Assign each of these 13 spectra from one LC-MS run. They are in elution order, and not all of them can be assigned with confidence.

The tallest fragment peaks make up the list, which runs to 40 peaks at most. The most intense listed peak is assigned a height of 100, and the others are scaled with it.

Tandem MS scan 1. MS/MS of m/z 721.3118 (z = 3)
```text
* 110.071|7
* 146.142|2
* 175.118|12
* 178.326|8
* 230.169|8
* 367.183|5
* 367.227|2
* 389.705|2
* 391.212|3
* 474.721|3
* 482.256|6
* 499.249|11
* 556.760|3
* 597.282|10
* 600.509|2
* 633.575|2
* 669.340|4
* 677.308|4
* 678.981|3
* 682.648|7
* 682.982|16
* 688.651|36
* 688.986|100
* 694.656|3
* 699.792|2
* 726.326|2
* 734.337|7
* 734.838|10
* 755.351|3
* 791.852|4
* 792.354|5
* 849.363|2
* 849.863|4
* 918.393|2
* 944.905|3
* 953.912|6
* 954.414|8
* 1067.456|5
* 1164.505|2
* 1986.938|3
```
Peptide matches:
1. (tmt)-HDDGTQS(ph)DSENAGAHRR (confidence 95%)
Labelled peaks:
688.65 → p-H3PO4 3+
175.12 → y1
499.25 → y9 2+
597.28 → b3
734.84 → y14-H3PO4 2+ iso1
230.17 → whole tag
734.34 → y14-H3PO4 2+
110.07 → Imm-H
482.26 → b2
792.35 → y15-H3PO4 2+ iso1
1067.46 → b8-H3PO4
791.85 → y15-H3PO4 2+
849.86 → y16-H3PO4 2+ iso1
755.35 → b5
391.21 → y7 2+
556.76 → y10 2+
849.36 → y16-H3PO4 2+
367.23 → b1

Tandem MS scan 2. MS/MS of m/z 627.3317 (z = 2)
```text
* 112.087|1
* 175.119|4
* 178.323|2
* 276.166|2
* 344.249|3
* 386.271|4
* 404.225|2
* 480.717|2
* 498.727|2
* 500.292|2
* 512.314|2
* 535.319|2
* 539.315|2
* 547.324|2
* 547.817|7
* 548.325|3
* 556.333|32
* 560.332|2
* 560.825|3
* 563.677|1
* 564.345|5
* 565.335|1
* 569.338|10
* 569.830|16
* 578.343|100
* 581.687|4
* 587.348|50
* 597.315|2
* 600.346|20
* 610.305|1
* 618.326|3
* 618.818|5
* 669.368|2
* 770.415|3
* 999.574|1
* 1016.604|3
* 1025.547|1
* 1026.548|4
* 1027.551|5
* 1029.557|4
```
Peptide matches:
1. (tmt)-RTS(ph)PVQTR (confidence 98%)
Labelled peaks:
578.34 → p-H3PO4 2+
600.35 → y5
618.82 → p-NH3 2+
175.12 → y1
386.27 → b1
618.33 → p-H2O 2+
770.42 → y7-H3PO4
669.37 → y6-H3PO4
276.17 → y2
404.23 → y3
112.09 → Imm-R-NH3

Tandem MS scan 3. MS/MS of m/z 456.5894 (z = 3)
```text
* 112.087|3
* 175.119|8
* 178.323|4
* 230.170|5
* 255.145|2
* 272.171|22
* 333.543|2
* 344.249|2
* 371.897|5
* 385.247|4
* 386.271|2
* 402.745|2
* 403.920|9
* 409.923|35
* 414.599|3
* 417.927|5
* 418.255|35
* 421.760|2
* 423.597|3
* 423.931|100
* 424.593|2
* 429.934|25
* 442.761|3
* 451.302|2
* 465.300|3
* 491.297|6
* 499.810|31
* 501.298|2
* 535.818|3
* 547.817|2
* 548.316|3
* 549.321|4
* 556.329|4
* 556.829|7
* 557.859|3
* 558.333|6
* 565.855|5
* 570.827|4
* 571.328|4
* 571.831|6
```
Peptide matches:
1. (tmt)-RDK(tmt)AS(ph)PR (confidence 99%)
Labelled peaks:
423.93 → p-H3PO4 3+
499.81 → b5-H3PO4 2+
272.17 → y2
175.12 → y1
230.17 → whole tag
385.25 → y5-H3PO4 2+
465.30 → b4 2+
442.76 → y6-H3PO4 2+
112.09 → Imm-R-NH3
501.30 → b2
255.15 → y2-NH3
386.27 → b1

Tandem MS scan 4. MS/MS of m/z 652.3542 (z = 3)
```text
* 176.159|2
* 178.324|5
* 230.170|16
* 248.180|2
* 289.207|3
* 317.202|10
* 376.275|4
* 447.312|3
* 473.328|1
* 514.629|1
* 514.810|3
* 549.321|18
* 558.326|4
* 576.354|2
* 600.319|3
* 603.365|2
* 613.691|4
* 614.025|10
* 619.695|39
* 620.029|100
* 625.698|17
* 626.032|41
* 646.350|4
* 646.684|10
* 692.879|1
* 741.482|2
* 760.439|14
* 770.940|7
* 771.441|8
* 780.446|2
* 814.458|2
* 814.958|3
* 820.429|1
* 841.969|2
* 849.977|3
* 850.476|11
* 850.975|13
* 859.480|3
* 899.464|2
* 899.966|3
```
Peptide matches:
1. (tmt)-SPGEAK(tmt)S(ph)PSEAK(tmt) (confidence 99%)
Labelled peaks:
619.70 → p-H3PO4 3+
549.32 → b7-H3PO4 2+
230.17 → whole tag
760.44 → y5
317.20 → b1
646.68 → p-H2O 3+ iso1
771.44 → y11-H3PO4 2+ iso1
770.94 → y11-H3PO4 2+
646.35 → p-H2O 3+
376.28 → y1
447.31 → y2
289.21 → a1
600.32 → b4
514.81 → b6 2+
576.35 → y3

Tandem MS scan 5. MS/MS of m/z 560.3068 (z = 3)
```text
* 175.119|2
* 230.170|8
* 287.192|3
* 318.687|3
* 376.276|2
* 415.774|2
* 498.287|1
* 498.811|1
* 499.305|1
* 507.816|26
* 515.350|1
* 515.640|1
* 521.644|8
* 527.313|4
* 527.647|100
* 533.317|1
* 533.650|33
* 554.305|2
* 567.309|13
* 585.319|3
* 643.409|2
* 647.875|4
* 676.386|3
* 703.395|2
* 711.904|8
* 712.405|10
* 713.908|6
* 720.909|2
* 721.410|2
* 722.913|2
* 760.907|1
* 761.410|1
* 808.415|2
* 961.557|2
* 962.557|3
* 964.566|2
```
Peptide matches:
1. (tmt)-GPGGSPS(ph)GLQK(tmt)R (confidence 55%)
2. (tmt)-GPGGS(ph)PSGLQK(tmt)R (confidence 40%)
Labelled peaks (first sequence):
527.65 → p-H3PO4 3+
567.31 → b5-H2O
230.17 → whole tag
647.88 → y11-H3PO4 2+
585.32 → b5
287.19 → b1
415.77 → y5 2+
175.12 → y1
643.41 → y3-NH3
554.31 → p-H2O 3+
808.42 → b8-H3PO4
498.29 → b4
498.81 → y7-H3PO4 2+
515.35 → y2-NH3

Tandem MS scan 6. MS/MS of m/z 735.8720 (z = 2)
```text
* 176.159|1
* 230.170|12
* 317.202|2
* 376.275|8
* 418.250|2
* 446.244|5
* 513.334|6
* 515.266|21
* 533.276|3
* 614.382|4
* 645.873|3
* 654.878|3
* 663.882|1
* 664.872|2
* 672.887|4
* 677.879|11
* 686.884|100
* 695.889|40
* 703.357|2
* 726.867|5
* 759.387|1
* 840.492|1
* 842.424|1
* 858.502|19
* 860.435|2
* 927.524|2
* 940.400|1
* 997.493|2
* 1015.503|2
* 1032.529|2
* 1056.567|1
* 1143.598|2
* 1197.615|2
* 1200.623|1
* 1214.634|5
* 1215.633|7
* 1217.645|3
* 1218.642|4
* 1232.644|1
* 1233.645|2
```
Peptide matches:
1. (tmt)-SES(ph)PFTHK(tmt) (confidence 99%)
Labelled peaks:
686.88 → p-H3PO4 2+
515.27 → b3-H3PO4
858.50 → y5
230.17 → whole tag
376.28 → y1
513.33 → y2
726.87 → p-H2O 2+
446.24 → b2
614.38 → y3
317.20 → b1
927.52 → y6-H3PO4
997.49 → b7-H3PO4
860.44 → b6-H3PO4
418.25 → a2
759.39 → b5-H3PO4
1056.57 → y7-H3PO4
840.49 → y5-H2O
940.40 → b6-H2O

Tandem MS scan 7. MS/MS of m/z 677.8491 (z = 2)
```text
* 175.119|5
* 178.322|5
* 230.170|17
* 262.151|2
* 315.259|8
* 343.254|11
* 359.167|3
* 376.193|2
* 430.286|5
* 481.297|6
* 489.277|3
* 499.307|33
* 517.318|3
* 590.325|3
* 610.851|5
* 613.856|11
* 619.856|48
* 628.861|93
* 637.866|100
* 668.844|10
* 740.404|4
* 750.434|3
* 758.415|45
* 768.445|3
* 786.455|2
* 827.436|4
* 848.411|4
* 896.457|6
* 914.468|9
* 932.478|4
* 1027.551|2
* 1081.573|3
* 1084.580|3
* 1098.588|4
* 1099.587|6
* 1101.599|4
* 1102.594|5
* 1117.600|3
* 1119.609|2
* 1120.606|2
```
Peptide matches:
1. (tmt)-LSS(ph)PATLNSR (confidence 99%)
Labelled peaks:
628.86 → p-H3PO4 2+
758.42 → y7
499.31 → b3-H3PO4
230.17 → whole tag
343.25 → b1
668.84 → p-H2O 2+
914.47 → y9-H3PO4
315.26 → a1
175.12 → y1
430.29 → b2
827.44 → y8-H3PO4
740.40 → y7-H2O
848.41 → b6-H2O
590.33 → y5
489.28 → y4
359.17 → y3-NH3
768.45 → b6-H3PO4
262.15 → y2
376.19 → y3

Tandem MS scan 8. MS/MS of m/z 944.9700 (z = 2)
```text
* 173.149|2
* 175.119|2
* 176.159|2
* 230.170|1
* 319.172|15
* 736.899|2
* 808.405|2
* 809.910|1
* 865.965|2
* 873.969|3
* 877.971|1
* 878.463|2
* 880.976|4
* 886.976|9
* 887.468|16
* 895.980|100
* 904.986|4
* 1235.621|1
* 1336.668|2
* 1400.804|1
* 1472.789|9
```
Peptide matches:
1. (tmt)-S(ph)RTASLTSAASIDGSR (confidence 85%)
Labelled peaks:
895.98 → p-H3PO4 2+
319.17 → y3
1472.79 → b13-H3PO4
175.12 → y1
1336.67 → y14
736.90 → b13-H3PO4 2+
230.17 → whole tag
1235.62 → y13

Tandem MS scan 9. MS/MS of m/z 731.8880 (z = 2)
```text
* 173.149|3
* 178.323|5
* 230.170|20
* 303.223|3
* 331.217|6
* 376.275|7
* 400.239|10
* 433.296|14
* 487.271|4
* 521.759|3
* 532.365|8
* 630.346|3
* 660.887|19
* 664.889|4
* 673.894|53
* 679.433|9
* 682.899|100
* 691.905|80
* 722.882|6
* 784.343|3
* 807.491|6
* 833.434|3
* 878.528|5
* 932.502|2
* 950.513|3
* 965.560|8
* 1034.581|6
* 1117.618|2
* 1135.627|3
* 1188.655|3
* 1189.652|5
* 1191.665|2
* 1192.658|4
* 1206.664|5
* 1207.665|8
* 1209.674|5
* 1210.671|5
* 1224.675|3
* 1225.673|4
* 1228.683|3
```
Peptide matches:
1. (tmt)-TS(ph)SAQFVGK(tmt) (confidence 95%)
Labelled peaks:
682.90 → p-H3PO4 2+
230.17 → whole tag
433.30 → y2
400.24 → b2-H3PO4
679.43 → y4
532.37 → y3
965.56 → y7
376.28 → y1
1034.58 → y8-H3PO4
331.22 → b1
807.49 → y5
722.88 → p-H2O 2+
878.53 → y6
487.27 → b3-H3PO4
833.43 → b6-H3PO4
784.34 → b5
303.22 → a1
932.50 → b7-H3PO4

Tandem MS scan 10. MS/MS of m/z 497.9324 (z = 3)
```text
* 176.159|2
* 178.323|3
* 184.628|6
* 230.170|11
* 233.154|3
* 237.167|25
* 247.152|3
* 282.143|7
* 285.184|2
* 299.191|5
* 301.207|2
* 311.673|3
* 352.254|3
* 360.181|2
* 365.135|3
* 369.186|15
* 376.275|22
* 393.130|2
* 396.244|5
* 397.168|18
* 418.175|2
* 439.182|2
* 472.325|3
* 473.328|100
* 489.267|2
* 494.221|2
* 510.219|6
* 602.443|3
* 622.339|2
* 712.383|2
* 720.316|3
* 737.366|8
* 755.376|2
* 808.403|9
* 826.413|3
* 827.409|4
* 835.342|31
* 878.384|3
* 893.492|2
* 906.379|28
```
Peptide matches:
1. (tmt)-S(ph)PPEDAIPK(tmt) (confidence 99%)
Labelled peaks:
473.33 → y2
835.34 → b5
906.38 → b6
237.17 → y2 2+
376.28 → y1
397.17 → b1
230.17 → whole tag
808.40 → b6-H3PO4
737.37 → b5-H3PO4
510.22 → internal PPEDA
396.24 → b2-H3PO4
878.38 → a6
720.32 → b4
439.18 → internal PPED
622.34 → b4-H3PO4
494.22 → b2

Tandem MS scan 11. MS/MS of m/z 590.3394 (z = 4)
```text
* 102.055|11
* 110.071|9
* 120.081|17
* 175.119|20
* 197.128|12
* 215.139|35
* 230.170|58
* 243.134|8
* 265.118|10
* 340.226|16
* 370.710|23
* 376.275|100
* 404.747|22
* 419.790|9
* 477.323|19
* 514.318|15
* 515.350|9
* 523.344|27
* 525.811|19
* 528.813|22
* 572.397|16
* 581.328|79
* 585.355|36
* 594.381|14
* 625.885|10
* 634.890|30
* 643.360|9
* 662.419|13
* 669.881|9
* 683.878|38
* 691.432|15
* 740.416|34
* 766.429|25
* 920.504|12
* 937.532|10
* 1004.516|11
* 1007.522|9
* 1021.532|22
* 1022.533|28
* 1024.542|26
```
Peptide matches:
1. (tmt)-AK(tmt)NQSS(ph)LVLIGDAFK(tmt) (confidence 50%)
2. (tmt)-AK(tmt)NQS(ph)SLVLIGDAFK(tmt) (confidence 45%)
Labelled peaks (first sequence):
376.28 → y1
230.17 → whole tag
683.88 → b8 2+
585.36 → b7-H3PO4 2+
740.42 → b9 2+
634.89 → b8-H3PO4 2+
523.34 → y2
766.43 → y5
528.81 → b6-H3PO4 2+
120.08 → Imm-F
691.43 → b9-H3PO4 2+
594.38 → y3

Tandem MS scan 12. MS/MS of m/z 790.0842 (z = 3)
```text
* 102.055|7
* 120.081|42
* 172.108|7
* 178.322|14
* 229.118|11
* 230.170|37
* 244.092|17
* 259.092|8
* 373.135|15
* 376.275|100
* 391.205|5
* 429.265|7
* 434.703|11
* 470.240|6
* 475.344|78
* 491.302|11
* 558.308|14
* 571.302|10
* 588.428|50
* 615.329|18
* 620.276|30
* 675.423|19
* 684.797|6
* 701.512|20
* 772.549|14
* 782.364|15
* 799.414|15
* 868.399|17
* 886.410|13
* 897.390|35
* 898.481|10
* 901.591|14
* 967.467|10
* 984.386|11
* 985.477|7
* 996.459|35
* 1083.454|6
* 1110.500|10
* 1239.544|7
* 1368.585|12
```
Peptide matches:
1. (tmt)-GSS(ph)QLDVNEEVEALIVK(tmt) (confidence 65%)
2. (tmt)-GS(ph)SQLDVNEEVEALIVK(tmt) (confidence 35%)
Labelled peaks (first sequence):
376.28 → y1
475.34 → y2
588.43 → y3
230.17 → whole tag
996.46 → b7
897.39 → b6
701.51 → y4
244.09 → internal NE
782.36 → b5
799.41 → b6-H3PO4
373.14 → internal NEE
772.55 → y5
901.59 → y6
1368.59 → b10
229.12 → internal LD
898.48 → b7-H3PO4
1110.50 → b8
571.30 → b4-H3PO4
259.09 → internal EE
102.06 → Imm-E
1239.54 → b9

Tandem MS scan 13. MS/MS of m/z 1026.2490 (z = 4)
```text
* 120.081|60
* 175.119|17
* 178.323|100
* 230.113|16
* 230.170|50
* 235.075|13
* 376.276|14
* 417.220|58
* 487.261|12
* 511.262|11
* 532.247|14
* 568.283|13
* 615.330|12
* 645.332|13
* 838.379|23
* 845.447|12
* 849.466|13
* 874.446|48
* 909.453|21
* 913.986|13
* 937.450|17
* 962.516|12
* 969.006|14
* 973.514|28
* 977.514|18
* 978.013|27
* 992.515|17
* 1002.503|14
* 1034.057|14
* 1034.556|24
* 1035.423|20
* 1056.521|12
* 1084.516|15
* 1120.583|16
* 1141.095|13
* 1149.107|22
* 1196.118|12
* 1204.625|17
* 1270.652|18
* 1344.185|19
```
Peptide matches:
1. (tmt)-IEGGSSNVFSM(ox)FEQTQIQEFK(tmt)EAFTIM(ox)DQNR (confidence 60%)
Labelled peaks:
120.08 → Imm-F
417.22 → y3
230.17 → whole tag
874.45 → b7
973.51 → b8
175.12 → y1
1120.58 → b9
532.25 → y4

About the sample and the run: The sample comes from Mus musculus. The study asks how the natural compound Corylin delays aging in mice, using proteome, phosphoproteome and lysine acetylome profiling of quadriceps, kidney and liver from male and female mice. Young, aged, and aged Corylin-treated mice are compared, with samples multiplexed by TMT 10-plex labeling alongside a pooled reference channel. These runs are the phosphoproteome part. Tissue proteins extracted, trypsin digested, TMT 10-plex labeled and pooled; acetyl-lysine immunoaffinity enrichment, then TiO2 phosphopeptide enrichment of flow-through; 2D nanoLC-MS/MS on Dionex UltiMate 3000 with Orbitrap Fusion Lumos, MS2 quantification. Conditions of this sample: strain: C57BL/6J; material: quadriceps muscle; extract: TiO2 phosphopeptide enrichment (acetyl-lysine flow-through); sex: female; mixed groups: young, aged, aged + Corylin, pooled reference. Proteins were subjected to digestion with trypsin. Instrument used: Orbitrap Fusion Lumos.